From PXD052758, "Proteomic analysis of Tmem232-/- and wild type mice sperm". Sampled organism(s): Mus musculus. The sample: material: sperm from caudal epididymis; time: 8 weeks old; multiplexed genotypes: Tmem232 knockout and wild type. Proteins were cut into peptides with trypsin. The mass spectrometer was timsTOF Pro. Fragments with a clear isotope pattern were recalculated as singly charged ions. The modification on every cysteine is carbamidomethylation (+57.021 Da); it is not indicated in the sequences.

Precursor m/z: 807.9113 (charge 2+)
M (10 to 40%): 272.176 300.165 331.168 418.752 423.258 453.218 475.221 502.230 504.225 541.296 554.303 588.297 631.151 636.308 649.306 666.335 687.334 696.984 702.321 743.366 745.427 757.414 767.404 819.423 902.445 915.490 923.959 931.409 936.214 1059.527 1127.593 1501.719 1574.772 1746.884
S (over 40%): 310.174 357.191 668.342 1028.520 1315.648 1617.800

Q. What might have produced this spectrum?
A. IWGMVNFVNMIYK (confidence 99%)

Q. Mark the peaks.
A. 272.176 (a2+), 300.165 (b2+), 310.174 (y2+), 357.191 (b3+), 423.258 (y3+), 554.303 (y4+), 668.342 (y5+), 767.404 (y6+), 1028.520 (y8+), 1127.593 (y9+), 1315.648 (y11+), 1501.719 (y12+)

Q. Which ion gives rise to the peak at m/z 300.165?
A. Peak at m/z 300.165, assigned b2+: the first 2 residues (IW), charge 1+.

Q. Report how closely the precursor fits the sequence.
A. Computed m/z 807.9122, giving -1.1 ppm error.

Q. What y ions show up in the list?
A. y2, y3, y4, y5, y6, y8, y9, y11 and y12.

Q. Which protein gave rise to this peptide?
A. Disintegrin and metalloproteinase domain-containing protein 7 (Adam7, O35227), residues 226 to 238.